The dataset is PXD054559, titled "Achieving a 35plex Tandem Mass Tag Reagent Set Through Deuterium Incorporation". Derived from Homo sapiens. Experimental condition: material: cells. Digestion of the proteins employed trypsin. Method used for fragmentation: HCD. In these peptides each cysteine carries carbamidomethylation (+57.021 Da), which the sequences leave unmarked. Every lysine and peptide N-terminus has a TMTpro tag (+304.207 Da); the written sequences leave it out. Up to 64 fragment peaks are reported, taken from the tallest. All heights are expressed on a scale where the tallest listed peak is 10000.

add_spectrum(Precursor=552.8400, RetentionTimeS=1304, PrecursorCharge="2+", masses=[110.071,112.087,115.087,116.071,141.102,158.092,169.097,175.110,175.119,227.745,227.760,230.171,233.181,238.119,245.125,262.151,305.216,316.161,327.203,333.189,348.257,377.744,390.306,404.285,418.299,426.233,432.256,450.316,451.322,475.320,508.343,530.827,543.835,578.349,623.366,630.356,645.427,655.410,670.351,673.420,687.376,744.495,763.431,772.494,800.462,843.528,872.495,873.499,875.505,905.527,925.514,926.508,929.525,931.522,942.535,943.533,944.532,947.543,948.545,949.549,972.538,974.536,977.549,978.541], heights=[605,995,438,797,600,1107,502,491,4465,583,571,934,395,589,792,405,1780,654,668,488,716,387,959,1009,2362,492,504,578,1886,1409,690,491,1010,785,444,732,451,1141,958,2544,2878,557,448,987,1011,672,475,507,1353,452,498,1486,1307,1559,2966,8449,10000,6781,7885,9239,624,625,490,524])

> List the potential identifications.
LGPTVASR, secure

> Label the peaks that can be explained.
* 175.119 = y1
* 262.151 = y2
* 333.189 = y3
* 432.256 = y4
* 630.356 = y6
* 687.376 = y7
* 418.299 = b1
* 475.320 = b2
* 673.420 = b4
* 772.494 = b5
* 843.528 = b6
* 158.092 = y1-NH3
* 245.125 = y2-NH3
* 316.161 = y3-NH3
* 670.351 = y7-NH3
* 655.410 = b4-H2O
* 390.306 = a1
* 645.427 = a4
* 744.495 = a5
* 543.835 = parent-H2O(2+)
* 112.087 = immonium R-NH3
* 305.216 = whole tag

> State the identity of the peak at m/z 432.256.
m/z 432.256 is due to y4, that is, the last 4 residues (VASR), charge 1+.